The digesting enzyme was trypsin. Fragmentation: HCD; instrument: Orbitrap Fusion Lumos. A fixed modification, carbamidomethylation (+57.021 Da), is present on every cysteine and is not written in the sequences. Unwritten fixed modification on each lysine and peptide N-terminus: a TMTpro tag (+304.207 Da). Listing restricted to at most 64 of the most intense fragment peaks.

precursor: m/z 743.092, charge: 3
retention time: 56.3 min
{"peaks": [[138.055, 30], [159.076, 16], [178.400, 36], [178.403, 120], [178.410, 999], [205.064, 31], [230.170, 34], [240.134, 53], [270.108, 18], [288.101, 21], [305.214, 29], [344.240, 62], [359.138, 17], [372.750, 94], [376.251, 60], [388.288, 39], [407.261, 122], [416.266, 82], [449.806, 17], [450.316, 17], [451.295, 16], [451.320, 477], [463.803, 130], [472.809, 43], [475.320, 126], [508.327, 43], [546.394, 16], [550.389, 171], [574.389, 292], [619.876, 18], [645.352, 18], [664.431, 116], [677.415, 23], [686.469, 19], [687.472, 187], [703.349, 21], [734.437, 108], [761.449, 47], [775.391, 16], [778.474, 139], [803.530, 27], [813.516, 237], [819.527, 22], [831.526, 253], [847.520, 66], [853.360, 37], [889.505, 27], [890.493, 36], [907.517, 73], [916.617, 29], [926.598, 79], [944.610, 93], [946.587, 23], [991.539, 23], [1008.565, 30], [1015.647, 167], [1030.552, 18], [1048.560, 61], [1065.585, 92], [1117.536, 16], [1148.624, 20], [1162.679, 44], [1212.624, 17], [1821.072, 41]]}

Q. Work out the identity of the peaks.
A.
- 451.320: y1
- 550.389: y2
- 664.431: y3
- 778.474: y4
- 907.517: y5
- 1008.565: y6
- 1065.585: y7
- 1212.624: y8
- 376.251: b1
- 475.320: b2
- 574.389: b3
- 687.472: b4
- 831.526: b6
- 944.610: b7
- 1015.647: b8
- 1162.679: b9
- 761.449: y4-NH3
- 889.505: y5-H2O
- 890.493: y5-NH3
- 991.539: y6-NH3
- 1048.560: y7-NH3
- 1148.624: y8-CH4SO
- 813.516: b6-H2O
- 926.598: b7-H2O
- 546.394: a3
- 803.530: a6
- 916.617: a7
- 159.076: int GT
- 205.064: int M(ox)G
- 305.214: cleaved tag

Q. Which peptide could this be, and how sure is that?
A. AVVLGSLAM(ox)GTENNVK (confident, 99%)

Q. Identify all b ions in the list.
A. b1, b2, b3, b4, b6, b7, b8 and b9.

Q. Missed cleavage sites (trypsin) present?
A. Zero missed sites.

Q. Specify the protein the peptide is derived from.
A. Armadillo repeat-containing protein 8 (ARMC8, Q8IUR7), residues 84 to 99.